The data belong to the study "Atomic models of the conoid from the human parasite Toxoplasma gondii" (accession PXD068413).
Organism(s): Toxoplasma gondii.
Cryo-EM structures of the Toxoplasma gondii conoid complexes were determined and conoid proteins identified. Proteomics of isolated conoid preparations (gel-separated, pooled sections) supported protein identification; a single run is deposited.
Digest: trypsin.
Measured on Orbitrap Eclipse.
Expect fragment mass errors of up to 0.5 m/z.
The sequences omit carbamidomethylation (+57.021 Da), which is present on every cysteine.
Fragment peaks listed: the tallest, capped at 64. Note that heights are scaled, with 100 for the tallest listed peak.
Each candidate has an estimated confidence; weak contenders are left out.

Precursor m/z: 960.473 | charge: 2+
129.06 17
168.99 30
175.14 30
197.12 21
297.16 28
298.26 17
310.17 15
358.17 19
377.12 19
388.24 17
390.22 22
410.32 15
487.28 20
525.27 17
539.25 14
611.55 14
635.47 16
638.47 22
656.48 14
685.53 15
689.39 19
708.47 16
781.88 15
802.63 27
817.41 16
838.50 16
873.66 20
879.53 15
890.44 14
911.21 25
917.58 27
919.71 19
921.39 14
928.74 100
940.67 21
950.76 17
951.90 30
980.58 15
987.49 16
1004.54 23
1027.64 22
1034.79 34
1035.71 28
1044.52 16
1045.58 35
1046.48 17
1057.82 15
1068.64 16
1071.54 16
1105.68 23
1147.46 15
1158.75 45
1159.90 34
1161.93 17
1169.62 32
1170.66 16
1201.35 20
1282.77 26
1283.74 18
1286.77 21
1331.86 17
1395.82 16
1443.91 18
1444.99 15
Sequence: DELEM(+15.99)KLQDLTAENVR [firm, 99%]
Formula: C79H134N22O31S | Monoisotopic mass: 1918.9306 Da | Taxon: Toxoplasma gondii | Stretches of unproven order: D1-E2, T11-E13, N14-V15
Annotation:
ion	m/z
y10	1158.75
y9	1045.58
y10 M+1	1159.90
precursor-H2O++	951.90
y1	175.14
y7	802.63
y8	917.58
y11	1286.77
b15++	873.66
b4	487.28
b3	358.17
y6	689.39
y3	388.24
y9 M+1	1046.48
y14++	838.50
y13++	781.88